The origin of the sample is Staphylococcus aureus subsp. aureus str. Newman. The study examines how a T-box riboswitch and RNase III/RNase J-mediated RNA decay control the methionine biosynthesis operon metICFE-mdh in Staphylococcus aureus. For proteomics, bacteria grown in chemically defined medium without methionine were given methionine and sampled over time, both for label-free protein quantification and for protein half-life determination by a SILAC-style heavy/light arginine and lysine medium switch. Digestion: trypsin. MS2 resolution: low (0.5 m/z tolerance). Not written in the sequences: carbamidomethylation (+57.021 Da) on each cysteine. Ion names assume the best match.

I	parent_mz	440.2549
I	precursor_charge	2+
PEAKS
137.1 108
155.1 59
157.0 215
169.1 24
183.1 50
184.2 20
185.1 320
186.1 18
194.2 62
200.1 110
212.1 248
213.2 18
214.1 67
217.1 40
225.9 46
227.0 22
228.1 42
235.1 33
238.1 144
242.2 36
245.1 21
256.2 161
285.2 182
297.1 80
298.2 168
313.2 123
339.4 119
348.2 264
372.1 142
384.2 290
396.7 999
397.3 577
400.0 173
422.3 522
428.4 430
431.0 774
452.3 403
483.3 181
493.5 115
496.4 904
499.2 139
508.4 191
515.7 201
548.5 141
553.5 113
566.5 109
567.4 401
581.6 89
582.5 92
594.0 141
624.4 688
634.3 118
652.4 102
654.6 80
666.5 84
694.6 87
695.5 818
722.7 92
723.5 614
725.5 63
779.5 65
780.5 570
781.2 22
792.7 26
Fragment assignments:
155.1 y1+ +K[+8.0142]
452.3 y4+ +PSI
567.4 y5+ +D
666.5 y6+ +V
723.5 y7+ +G
780.5 y8+ +G
157.0 b2+ +VG
214.1 b3+ +G
313.2 b4+ +V
428.4 b5+ +D
725.5 b8+ +PSI
137.1 y1-H2O+
431.0 parent-H2O++
Peptide call: VGGVDPSIK[+8.0142], 0.99
Chemical formula: C32[13C]6H66N8[15N]2O13
Calculated monoisotopic mass: 878.4953 Da
Mass error: -0.0 ppm
Explained intensity: 29%
Bond coverage: 6 of 8
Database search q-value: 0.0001
Source protein: Dihydroxy-acid dehydratase (ilvD, A6QIQ0)
Protein's organism: Staphylococcus aureus
Neutral mass: 878.495 Da
Order not shown by the fragments: P6-I8